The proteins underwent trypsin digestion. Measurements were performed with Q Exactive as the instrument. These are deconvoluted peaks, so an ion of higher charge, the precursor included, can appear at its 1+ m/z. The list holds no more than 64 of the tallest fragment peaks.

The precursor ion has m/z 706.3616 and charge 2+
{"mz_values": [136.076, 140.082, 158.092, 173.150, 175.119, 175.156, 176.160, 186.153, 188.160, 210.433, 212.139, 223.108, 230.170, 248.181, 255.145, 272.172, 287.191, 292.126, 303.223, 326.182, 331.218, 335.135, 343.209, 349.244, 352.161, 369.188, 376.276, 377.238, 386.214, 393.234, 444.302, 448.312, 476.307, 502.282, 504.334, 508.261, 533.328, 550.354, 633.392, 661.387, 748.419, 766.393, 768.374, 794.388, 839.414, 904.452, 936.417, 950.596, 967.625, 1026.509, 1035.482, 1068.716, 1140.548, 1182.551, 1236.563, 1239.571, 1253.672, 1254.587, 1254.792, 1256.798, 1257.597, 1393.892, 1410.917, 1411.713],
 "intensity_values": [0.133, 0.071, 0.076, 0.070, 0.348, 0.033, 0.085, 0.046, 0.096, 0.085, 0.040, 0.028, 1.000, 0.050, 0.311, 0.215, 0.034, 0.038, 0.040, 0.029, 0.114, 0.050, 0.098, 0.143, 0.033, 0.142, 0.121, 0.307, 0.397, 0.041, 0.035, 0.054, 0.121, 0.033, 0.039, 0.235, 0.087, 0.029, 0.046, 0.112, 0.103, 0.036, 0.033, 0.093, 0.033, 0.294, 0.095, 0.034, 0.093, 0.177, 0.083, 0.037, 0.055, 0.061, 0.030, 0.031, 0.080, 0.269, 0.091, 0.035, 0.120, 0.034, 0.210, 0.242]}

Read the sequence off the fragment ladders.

The uncharged mass of the precursor at m/z 706.3616 (2+) is 1410.709 Da.

y ladder (C-terminus first), start = water + proton (19.018):
y1 175.119: +156.101 = R
y2 272.172: +97.053 = P
y3 386.214: +114.042 = N
y? 936.417: +550.203 = an unread stretch
y? 1035.482: +99.065 = V
Last y ion to whole peptide (MH+): 376.23 = F with the terminal +229.16

The b ions, taken from the N-terminus, build up from a proton (1.007):
b1 377.238: +376.231 = F with the terminal +229.16
b2 476.307: +99.069 = V
b3 533.328: +57.021 = G
b4 661.387: +128.059 = Q
b5 748.419: +87.032 = S
b7 1026.509: +278.090 = possibly D + Y, or F + M, or M + M(+15.99)
b8 1140.548: +114.039 = N
(MH+ - H2O) less the final b ion: 253.16 = possibly P + R

What the steps support is [TMT6plex]-FVGQS[278.090]NPR; they leave the rest open.

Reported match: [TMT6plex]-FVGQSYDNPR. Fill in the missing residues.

278.090: YD, 278.090 by calculation
The peptide's calculated mass is 1410.709 Da.

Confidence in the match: near certain, 99%
Matched peaks: Imm-Y 136.08, y1-NH3 158.09, y1 175.12, tag ion 230.17, y2-NH3 255.15, y2 272.17, a1 349.24, y3-NH3 369.19, b1 377.24, y3 386.21, a2 448.31, b2 476.31, b3 533.33, a4 633.39, b4 661.39, b5 748.42, y8 936.42, b7 1026.51, y9 1035.48, b8 1140.55, prec 1411.71